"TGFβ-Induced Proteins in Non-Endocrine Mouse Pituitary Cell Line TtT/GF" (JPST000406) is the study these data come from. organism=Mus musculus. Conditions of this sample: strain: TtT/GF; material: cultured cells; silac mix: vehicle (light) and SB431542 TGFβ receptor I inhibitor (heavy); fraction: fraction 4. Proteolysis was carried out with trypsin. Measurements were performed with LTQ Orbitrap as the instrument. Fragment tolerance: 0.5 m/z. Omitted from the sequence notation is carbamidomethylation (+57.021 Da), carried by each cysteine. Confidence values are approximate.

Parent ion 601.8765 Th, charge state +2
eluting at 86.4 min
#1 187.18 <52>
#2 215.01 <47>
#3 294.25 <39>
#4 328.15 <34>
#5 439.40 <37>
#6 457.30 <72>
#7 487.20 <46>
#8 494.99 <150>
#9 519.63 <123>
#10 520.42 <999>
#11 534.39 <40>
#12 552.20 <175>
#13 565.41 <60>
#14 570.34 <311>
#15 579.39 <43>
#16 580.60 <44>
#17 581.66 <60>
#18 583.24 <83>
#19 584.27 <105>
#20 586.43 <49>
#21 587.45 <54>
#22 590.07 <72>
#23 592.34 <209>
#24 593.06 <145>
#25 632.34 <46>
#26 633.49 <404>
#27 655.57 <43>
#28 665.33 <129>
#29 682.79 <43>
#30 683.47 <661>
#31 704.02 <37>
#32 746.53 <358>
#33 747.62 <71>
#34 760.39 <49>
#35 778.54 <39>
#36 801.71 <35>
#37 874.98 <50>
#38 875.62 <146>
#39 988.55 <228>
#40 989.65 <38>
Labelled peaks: 187.18 = a2; 294.25 = y2; 328.15 = b3; 439.40 = b4-H2O; 457.30 = b4; 494.99 = y8²⁺; 520.42 = y4; 570.34 = b5; 593.06 = p-H2O²⁺; 633.49 = y5; 665.33 = b6-H2O; 683.47 = b6; 746.53 = y6; 747.62 = y6 13C; 875.62 = y7; 988.55 = y8; 989.65 = y8 13C
First choice: TLLELIPELR(+6.02) (firm)
PTMs: a heavy SILAC label on R10; Chemical formula: C49[13C]6H97N13O16; Matched intensity: 71%; Protein match: Leucine-rich PPR motif-containing protein, mitochondrial (Lrpprc, Q6PB66); Position in protein: 1304-1313; Species: Mus musculus; Stretches of unproven order: T1-L2, P7-E8, L9-R10